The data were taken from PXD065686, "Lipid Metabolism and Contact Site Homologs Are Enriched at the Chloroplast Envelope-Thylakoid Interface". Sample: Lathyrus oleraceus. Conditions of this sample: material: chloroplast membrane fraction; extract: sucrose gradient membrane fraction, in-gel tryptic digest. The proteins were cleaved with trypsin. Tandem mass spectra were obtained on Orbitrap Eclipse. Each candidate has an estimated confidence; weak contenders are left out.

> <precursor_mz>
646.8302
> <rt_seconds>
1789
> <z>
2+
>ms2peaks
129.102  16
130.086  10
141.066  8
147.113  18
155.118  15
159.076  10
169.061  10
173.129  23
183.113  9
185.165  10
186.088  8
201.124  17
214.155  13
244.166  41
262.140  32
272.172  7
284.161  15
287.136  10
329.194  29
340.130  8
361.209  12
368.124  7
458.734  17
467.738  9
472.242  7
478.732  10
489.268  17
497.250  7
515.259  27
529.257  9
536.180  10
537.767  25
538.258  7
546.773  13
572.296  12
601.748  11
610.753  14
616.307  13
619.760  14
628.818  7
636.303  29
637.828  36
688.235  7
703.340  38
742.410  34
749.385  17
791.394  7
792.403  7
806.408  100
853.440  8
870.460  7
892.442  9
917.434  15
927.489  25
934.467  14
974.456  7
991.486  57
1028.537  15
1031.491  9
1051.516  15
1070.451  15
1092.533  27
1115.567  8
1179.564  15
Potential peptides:
- LSTGQGLM[+15.9949]QVDK: 99%
Molecular formula: C53H93N15O20S
Calculated monoisotopic mass: 1291.6442 Da
Precursor error: +1.3 ppm
Explained intensity: 64%
Backbone bonds with an ion: 11 of 11
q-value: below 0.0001
Protein match: Tripeptidyl-peptidase 2 (KIW84_065364, A0A9D5A9N1)
Precursor neutral mass: 1291.646 Da
Peak labels: 129.102 y1-H2O; 130.086 y1-NH3; 141.066 internal TG-H2O; 147.113 y1; 159.076 internal TG; 173.129 a2; 183.113 b2-H2O; 186.088 internal GQ; 201.124 b2; 262.140 y2; 284.161 b3-H2O; 287.136 internal TGQ; 361.209 y3; 458.734 y8-H2O^2+; 467.738 y8^2+; 472.242 y4-NH3; 489.268 y4; 537.767 y10-H2O^2+; 538.258 y10-NH3^2+; 546.773 y10^2+; 636.303 y5; 637.828 precursor-H2O^2+; 742.410 y7-CH4SO; 749.385 y6; 806.408 y7; 917.434 y8-NH3; 927.489 y9-CH4SO; 934.467 y8; 974.456 y9-NH3; 991.486 y9; 1028.537 y10-CH4SO; 1092.533 y10; 1115.567 y11-CH4SO; 1179.564 y11